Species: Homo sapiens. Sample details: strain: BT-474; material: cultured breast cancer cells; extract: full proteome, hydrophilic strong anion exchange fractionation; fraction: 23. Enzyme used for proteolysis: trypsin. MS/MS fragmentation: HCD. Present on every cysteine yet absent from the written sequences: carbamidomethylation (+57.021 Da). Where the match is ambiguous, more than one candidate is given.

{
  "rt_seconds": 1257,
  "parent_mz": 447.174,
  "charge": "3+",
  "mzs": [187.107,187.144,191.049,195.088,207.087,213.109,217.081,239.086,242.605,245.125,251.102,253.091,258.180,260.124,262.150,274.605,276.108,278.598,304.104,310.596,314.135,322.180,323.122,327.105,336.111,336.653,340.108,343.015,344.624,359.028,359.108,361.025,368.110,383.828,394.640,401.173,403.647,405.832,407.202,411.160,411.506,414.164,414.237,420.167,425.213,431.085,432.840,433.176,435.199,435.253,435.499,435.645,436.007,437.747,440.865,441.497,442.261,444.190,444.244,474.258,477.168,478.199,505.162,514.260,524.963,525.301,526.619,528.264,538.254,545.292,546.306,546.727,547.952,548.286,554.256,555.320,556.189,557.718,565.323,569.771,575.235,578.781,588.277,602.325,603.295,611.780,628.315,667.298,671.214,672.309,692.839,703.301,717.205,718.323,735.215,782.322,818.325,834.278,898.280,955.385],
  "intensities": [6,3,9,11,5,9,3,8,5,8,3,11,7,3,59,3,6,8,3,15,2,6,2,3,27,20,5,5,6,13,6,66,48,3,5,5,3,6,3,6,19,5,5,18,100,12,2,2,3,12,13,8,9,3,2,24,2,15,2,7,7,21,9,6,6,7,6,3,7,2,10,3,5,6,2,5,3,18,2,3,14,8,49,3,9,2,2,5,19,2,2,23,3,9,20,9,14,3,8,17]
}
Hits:
  (carb)-M(ox)GHHDDYYSR, 0.99
Mods: carbamylation on the N-terminus and oxidation on M1 | Protein: U2 small nuclear ribonucleoprotein auxiliary factor 35 kDa subunit-related protein 2 (ZRSR2, Q15696) | Protein positions: 367-376 | Taxon: Homo sapiens
Ions assigned: 262.150: y2 | 425.213: y3 | 213.109: y3++ | 588.277: y4 | 703.301: y5 | 818.325: y6 | 955.385: y7 | 478.199: y7++ | 546.727: y8++ | 575.235: y9++ | 383.828: y9+++ | 191.049: b1 | 245.125: y2-NH3 | 407.202: y3-H2O | 441.497: p-NH3+++ | 414.164: internal YYS